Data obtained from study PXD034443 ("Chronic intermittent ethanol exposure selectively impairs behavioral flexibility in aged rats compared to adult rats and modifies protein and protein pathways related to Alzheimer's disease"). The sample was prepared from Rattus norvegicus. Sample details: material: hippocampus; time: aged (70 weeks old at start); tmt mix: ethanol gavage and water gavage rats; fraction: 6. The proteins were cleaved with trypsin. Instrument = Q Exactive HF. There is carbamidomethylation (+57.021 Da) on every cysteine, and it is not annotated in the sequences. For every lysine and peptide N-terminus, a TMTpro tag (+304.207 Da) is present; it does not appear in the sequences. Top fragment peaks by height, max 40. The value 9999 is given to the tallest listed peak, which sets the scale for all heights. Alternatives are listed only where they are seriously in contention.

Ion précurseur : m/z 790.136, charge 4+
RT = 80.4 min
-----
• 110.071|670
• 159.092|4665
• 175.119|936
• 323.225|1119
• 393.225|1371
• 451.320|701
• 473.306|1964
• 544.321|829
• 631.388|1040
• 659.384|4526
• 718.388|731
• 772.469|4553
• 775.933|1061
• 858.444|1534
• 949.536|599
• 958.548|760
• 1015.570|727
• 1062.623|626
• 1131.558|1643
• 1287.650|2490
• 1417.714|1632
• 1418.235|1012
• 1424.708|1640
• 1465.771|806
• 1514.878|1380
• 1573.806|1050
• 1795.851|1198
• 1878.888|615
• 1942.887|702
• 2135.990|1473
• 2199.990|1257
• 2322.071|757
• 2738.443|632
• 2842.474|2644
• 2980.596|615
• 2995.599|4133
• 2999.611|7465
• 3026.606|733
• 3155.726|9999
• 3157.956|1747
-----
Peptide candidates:
1. PAWLWGAEM(+15.99)GANEHGVCIANEAINAR (prob. 0.99)
Modified residues: oxidation on M9
Calculated mass: 3156.5194 Da
Intensity explained: 46%
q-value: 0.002
Observed mass: 3156.515 Da
Explained peaks: immonium H = 110.071, immonium W = 159.092, y(1)+ = 175.119, b(2)+ = 473.306, y(5)+ = 544.321, a(3)+ = 631.388, b(3)+ = 659.384, b(4)+ = 772.469, y(8)+ = 858.444, b(5)+ = 958.548, b(6)+ = 1015.570, y(10)+ = 1131.558, y(12)+ = 1287.650, y(13)+ = 1424.708, y(17)+ = 1795.851, y(18)-CH4SO+ = 1878.888, y(18)+ = 1942.887, y(21)-CH4SO+ = 2135.990, y(21)+ = 2199.990, y(22)-CH4SO+ = 2322.071